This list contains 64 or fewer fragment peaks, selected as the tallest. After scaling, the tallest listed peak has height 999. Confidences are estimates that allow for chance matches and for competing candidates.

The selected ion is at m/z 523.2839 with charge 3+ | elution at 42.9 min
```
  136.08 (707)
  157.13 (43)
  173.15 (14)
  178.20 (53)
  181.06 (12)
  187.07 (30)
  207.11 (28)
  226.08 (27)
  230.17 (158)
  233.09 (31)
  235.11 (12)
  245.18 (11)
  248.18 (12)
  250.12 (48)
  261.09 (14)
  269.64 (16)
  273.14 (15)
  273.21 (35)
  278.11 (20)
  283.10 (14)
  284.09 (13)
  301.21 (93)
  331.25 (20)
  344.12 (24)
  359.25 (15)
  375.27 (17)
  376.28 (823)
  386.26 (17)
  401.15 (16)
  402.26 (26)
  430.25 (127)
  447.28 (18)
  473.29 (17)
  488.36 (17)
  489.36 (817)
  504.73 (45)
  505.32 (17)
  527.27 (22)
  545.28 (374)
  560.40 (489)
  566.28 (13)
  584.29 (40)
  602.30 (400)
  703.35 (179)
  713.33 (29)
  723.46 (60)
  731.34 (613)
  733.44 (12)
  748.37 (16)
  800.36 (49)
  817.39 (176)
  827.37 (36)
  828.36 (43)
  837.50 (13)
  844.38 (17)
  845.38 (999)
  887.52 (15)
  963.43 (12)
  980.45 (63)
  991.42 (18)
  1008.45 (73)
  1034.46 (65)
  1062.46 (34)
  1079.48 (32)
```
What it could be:
- [TMT6plex]-AEDGENYAIK[TMT6plex]	99%
Elemental formula: C63[13C]8H112N14[15N]2O23
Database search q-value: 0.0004
Protein: Tubulin-specific chaperone A (Tbca, P48428)
Position in protein: 42-51
Residues whose order the peaks leave open: none
Identified fragments: 845.38: b6, 376.28: y1, 489.36: y2, 136.08: imm. Y, 731.34: b5, 560.40: y3, 602.30: b4, 545.28: b3, 703.35: a5, 817.39: a6, 230.17: tag ion, 430.25: b2, 301.21: b1, 1008.45: b7, 980.45: a7, 723.46: y4, 250.12: internal-NY-28, 828.36: b6-17, 584.29: b4-18, 827.37: b6-18, 273.21: a1, 1062.46: b8-17, 1079.48: b8, 187.07: internal-GE, 713.33: b5-18, 207.11: internal-YA-28, 402.26: a2, 527.27: b3-18, 278.11: internal-NY, 991.42: b7-17, 359.25: y1-17, 837.50: y5, 235.11: internal-YA, 245.18: y2^2

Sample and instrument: The sample was sourced from Mus musculus. Sample conditions: run type: fraction series; material: liver; genotype: Hlcs floxed; time: 24 h fasted; tmt mix: eGFP-injected control and iCre-injected Hlcs liver knockout; fraction: 19. The peptides come from proteins digested with trypsin. Data were collected with HCD fragmentation on Orbitrap Fusion Lumos.